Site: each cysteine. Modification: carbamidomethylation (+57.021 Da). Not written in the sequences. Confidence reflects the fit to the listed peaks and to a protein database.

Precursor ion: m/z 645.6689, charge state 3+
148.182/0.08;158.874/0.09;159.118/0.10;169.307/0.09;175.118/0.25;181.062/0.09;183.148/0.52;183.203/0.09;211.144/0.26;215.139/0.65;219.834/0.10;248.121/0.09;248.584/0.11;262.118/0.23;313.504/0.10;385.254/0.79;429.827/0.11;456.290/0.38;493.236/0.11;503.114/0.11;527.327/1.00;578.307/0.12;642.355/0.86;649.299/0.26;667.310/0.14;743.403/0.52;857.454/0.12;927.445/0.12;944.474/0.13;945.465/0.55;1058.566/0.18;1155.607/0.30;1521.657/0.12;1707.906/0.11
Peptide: ELFNYLPLSN(deam)TDAAPIR (confidence 75%) or other (confidence 25%)
Peak assignments: 175.12 is y1, 183.15 is int. LP-CO, 211.14 is int. LP, 215.14 is a2, 262.12 is int. FN, 385.25 is y3, 456.29 is y4, 527.33 is y5, 578.31 is y11²⁺, 642.36 is y6, 649.30 is b5-H2O, 667.31 is b5, 743.40 is y7, 927.45 is y9-H2O, 945.47 is y9, 1058.57 is y10, 1155.61 is y11

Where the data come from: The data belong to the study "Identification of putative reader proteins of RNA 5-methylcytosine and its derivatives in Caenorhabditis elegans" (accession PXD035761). Species: Caenorhabditis elegans. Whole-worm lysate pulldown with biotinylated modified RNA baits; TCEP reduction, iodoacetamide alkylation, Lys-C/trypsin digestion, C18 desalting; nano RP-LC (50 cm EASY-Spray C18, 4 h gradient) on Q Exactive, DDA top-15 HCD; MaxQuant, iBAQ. Peptides were generated by digestion with trypsin. Acquired on Q Exactive. These are deconvoluted peaks, so an ion of higher charge, the precursor included, can appear at its 1+ m/z.